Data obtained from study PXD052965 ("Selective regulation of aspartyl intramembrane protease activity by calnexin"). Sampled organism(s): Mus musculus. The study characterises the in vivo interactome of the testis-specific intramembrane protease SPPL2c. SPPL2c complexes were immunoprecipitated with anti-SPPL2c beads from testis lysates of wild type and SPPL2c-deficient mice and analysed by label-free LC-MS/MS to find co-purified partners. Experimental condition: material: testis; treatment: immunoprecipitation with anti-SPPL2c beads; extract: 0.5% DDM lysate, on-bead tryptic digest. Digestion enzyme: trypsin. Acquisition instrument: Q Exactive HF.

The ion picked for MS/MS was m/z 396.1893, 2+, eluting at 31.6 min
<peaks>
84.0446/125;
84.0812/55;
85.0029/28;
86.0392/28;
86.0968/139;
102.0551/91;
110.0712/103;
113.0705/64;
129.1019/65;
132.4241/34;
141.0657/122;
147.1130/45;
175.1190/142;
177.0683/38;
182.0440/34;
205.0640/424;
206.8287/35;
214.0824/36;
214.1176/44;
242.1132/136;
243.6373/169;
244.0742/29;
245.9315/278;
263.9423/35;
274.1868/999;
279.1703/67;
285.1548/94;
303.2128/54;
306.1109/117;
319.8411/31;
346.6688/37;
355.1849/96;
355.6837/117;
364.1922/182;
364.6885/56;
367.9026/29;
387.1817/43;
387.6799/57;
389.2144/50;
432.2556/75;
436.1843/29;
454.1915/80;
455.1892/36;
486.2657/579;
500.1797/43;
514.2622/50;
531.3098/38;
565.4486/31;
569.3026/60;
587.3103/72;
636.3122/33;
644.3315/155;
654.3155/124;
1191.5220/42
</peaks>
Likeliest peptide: M[+15.9949]GTPDVR [0.99]
Mods: oxidation on M1
Calculated mass: 790.3643 Da
Precursor mass error: -0.4 ppm
Matched intensity: 63%
Backbone bonds with an ion: 6 of 6
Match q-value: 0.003
Protein match: Large ribosomal subunit protein eL31 (Rpl31, P62900)
Precursor neutral mass: 790.364 Da
Order not shown by the fragments: none
Annotation:
y1 175.1190
y2 274.1868
y3 389.2144
y4 486.2657
y4^2+ 243.6373
y5 587.3103
y6 644.3315
b2 205.0640
b3 306.1109
y5-H2O 569.3026
y5-H2O^2+ 285.1548
b2-CH4SO 141.0657
b3-CH4SO 242.1132
b5-CH4SO 454.1915
b5-H2O 500.1797
a2 177.0683
prec-CH4SO^2+ 364.1922
prec-H2O^2+ 387.1817
prec-NH3^2+ 387.6799
prec-CH4SO^2+ 13C 364.6885
b5-CH4SO 13C 455.1892